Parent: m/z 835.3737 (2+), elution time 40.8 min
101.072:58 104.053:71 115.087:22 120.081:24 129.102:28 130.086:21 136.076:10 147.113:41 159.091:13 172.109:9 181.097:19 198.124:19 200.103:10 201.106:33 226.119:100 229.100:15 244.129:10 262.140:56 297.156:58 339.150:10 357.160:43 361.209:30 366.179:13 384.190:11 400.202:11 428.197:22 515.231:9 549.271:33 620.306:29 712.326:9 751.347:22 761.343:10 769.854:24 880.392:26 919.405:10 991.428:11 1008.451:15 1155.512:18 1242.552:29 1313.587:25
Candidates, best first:
1. MPQASFQEMAGMVDK (confidence 99%)
Molecular formula: C70H112N18O23S3; Calculated monoisotopic mass: 1668.7310 Da; Cleavages seen: 13 of 14; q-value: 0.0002; Species: Salmo salar; Measured neutral mass: 1668.733 Da; Stretches of unproven order: G11-M12
What each peak is: 147.11 y1; 262.14 y2; 361.21 y3; 549.27 y5; 620.31 y6; 751.35 y7; 880.39 y8; 1008.45 y9; 1155.51 y10; 1242.55 y11; 1313.59 y12; 769.85 y14 2+; 229.10 b2; 357.16 b3; 428.20 b4; 515.23 b5; 919.41 b8; 129.10 y1-H2O; 130.09 y1-NH3; 244.13 y2-H2O; 991.43 y9-NH3; 712.33 y13-H2O 2+; 761.34 y14-NH3 2+; 339.15 b3-H2O; 201.11 a2; 400.20 a4; 172.11 int(QA-CO); 198.12 int(PQ-CO); 200.10 int(QA); 226.12 int(PQ); 297.16 int(PQA); 384.19 int(PQAS); 101.07 Imm-Q; 104.05 Imm-M; 120.08 Imm-F

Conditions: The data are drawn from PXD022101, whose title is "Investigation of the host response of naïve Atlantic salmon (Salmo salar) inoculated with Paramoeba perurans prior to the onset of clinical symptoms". Biological source: Salmo salar. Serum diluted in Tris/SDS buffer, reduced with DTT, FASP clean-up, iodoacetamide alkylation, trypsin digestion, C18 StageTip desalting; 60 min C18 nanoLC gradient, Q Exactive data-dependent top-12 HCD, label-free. Recorded for this sample: material: blood serum. Digestion of the proteins employed trypsin. Data were collected with HCD fragmentation on Q Exactive.